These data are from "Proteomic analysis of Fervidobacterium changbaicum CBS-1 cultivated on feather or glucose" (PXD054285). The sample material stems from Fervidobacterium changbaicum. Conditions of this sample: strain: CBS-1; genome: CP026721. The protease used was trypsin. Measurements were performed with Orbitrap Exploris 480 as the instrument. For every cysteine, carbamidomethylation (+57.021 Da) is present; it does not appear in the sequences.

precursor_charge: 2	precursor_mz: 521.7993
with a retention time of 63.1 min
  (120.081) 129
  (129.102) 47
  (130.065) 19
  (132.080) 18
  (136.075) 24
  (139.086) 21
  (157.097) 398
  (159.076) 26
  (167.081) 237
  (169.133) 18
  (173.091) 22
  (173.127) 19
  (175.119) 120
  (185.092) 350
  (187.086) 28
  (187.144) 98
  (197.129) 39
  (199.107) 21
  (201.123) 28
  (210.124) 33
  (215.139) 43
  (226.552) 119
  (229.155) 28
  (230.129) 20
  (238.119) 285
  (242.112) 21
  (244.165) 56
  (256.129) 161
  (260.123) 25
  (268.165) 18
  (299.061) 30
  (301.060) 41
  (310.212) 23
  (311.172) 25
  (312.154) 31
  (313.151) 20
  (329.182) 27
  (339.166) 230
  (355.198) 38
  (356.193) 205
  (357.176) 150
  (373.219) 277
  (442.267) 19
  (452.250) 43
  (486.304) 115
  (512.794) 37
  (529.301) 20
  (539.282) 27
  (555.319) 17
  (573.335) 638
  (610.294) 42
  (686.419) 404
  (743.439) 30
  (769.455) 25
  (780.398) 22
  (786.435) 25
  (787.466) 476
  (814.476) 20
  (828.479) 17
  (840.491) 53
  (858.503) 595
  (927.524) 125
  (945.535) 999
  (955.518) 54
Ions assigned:
175.119,y1
373.219,y3
486.304,y4
573.335,y5
686.419,y6
787.466,y7
858.503,y8
945.535,y9
185.092,b2
256.129,b3
357.176,b4
356.193,y3-NH3
555.319,y5-H2O
769.455,y7-H2O
840.491,y8-H2O
927.524,y9-H2O
167.081,b2-H2O
238.119,b3-H2O
339.166,b4-H2O
452.250,b5-H2O
539.282,b6-H2O
157.097,a2
329.182,a4
512.794,precursor-H2O++
159.076,int(SA)
173.091,int(AT)
173.127,int(IS-CO)
187.144,int(TI-CO)
197.129,int(TI-H2O)
199.107,int(PT)
201.123,int(IS)
215.139,int(TI)
242.112,int(SAT-H2O)
260.123,int(SAT)
Peptide call: PSATISIPTR, probability 99%
Mods: none; Formula: C45H79N13O15; Calculated mass: 1041.5819 Da; Backbone bonds with an ion: 8 of 9; From protein: M42 family peptidase (CBS1_07220, A0AAE5XCM4); Location: 296-305; Organism: Fervidobacterium changbaicum; Stretches of unproven order: P8-T9